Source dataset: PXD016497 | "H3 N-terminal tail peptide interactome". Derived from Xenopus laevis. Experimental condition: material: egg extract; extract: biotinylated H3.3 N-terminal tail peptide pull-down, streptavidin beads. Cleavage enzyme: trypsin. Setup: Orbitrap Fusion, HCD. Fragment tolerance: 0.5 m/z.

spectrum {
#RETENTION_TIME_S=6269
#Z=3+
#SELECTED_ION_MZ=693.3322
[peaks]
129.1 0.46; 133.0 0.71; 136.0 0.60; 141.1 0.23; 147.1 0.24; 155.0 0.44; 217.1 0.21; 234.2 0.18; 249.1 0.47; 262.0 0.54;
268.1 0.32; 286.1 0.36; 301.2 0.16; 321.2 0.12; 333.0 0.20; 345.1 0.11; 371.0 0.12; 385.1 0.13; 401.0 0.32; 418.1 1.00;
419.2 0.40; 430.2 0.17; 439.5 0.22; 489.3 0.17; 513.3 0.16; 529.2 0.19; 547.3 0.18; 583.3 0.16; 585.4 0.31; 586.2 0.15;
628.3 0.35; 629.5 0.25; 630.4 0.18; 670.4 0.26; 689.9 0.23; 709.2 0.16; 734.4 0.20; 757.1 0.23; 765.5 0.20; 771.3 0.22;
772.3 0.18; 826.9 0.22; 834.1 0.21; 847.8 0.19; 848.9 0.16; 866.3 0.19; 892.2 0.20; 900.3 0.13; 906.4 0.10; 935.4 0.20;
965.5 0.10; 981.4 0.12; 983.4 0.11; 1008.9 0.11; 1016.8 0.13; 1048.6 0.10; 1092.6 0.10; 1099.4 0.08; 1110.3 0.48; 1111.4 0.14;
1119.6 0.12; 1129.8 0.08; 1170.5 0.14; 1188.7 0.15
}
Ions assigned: y1 133.0, b2 262.0, y3 321.2, b3 333.0, y4-NH3 401.0, y4 418.1, b4 430.2, b5 529.2, y6 586.2, b6 628.3, b13++ 689.9, y8 757.1
Ranking: {"FNAPVVPSTFNFGNPAPGMN": "99%"}
Modifications: none
Precursor mass error: +1.0 ppm
Intensity explained: 28%
Backbone bonds with an ion: 11 of 19
Precursor neutral mass: 2076.975 Da
Residues whose order the peaks leave open: F1-N2, P7-F12, P15-A16, G18-M19